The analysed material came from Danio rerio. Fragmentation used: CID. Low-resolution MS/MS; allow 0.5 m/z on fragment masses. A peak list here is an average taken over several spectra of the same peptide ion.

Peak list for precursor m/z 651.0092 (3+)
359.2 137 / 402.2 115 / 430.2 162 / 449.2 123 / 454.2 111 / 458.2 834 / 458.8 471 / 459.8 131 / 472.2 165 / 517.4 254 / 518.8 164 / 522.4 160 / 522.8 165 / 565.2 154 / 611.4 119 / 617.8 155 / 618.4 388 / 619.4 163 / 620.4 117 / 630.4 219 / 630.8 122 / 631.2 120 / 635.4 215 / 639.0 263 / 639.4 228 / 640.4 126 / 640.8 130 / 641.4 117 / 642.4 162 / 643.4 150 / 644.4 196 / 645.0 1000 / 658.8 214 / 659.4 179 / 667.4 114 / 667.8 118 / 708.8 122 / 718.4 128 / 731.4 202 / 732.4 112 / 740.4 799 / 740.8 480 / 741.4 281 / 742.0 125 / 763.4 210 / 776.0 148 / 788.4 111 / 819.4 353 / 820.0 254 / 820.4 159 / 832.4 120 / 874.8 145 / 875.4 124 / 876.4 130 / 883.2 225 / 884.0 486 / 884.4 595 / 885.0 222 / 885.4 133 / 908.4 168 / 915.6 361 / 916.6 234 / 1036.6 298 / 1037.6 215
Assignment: ALESAYGSEKPSLTSAAIR (prob. 0.99)
Molecular formula: C84H139N23O30
Calculated monoisotopic mass: 1950.0058 Da
Explained intensity: 48%
Bonds covered: 13 of 18
Order not fixed by the main ion series: A1-L2, S8-E9, P11-L13, I18-R19
Labelled peaks:
y(3) 359.2
y(4) 430.2
y(5) 517.4
y(6) 618.4
y(9) 915.6
y(9)^2 458.2
y(10)^2 522.4
y(12)^2 630.4
y(14)^2 740.4
y(15)^2 776.0
y(16)^2 819.4
y(17)^2 884.4
b(6) 635.4
b(9) 908.4
b(10) 1036.6
b(10)^2 518.8
b(13)^2 667.4
b(17)^2 832.4
precursor-H2O^3 645.0
y(6) 13C 619.4
y(9) 13C 916.6
b(10) 13C 1037.6